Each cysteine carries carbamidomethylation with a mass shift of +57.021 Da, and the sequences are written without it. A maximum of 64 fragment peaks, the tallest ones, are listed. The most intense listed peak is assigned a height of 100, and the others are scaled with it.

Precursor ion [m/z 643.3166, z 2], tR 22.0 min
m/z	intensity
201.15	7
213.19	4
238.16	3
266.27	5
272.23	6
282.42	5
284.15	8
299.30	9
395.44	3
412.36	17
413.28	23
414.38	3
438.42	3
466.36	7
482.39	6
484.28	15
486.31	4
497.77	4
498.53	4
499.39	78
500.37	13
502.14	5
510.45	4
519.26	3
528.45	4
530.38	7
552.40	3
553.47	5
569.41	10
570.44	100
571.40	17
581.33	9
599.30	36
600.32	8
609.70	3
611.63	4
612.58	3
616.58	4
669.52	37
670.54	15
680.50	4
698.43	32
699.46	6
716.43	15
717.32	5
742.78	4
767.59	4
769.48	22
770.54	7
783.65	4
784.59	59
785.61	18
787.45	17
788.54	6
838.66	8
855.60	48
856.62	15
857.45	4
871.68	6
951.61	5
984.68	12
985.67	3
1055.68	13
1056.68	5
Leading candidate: ETAEADVASLNR(+10)
Confidence in the match: 99%
Other contenders: -
Modified residues: a heavy SILAC label on R12
Molecular formula: C45[13C]6H86N12[15N]4O22
Theoretical neutral mass: 1284.6185 Da
Precursor mass error: +0.1 ppm
Share of listed intensity explained: 84%
Source protein: Tropomyosin 1, alpha (Tpm1, E9Q455)
Location: 43-54
Stretches of unproven order: E1-T2, N11-R12
Ion assignments: y2 +NR(+10) at 299.30 | y3 +L at 412.36 | y4 +S at 499.39 | y5 +A at 570.44 | y6 +V at 669.52 | y7 +D at 784.59 | y8 +A at 855.60 | y9 +E at 984.68 | y10 +A at 1055.68 | y10²⁺ at 528.45 | b7 at 716.43 | b8 +A at 787.45 | y3-NH3 at 395.44 | y4-NH3 at 482.39 | y5-H2O at 552.40 | y5-NH3 at 553.47 | y7-NH3 at 767.59 | b2-H2O at 213.19 | b3-H2O at 284.15 | b4-H2O at 413.28 | b5-H2O at 484.28 | b6-H2O at 599.30 | b7-H2O at 698.43 | b8-H2O at 769.48 | b4-H2O isotope at 414.38 | y4 isotope at 500.37 | y5 isotope at 571.40 | b6-H2O isotope at 600.32 | y6 isotope at 670.54 | b7-H2O isotope at 699.46 | b7 isotope at 717.32 | b8-H2O isotope at 770.54 | y7 isotope at 785.61 | b8 isotope at 788.54 | y8 isotope at 856.62 | y9 isotope at 985.67 | y10 isotope at 1056.68

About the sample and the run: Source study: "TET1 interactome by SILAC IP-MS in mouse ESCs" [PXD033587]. Biological source: Mus musculus. Sample conditions: material: embryonic stem cells; silac mix: empty vector IP (light) vs Tet1 FLAG IP (heavy). Enzyme: trypsin. Precursors were fragmented using CID; instrument: LTQ Orbitrap Velos. Expect fragment mass errors of up to 0.5 m/z.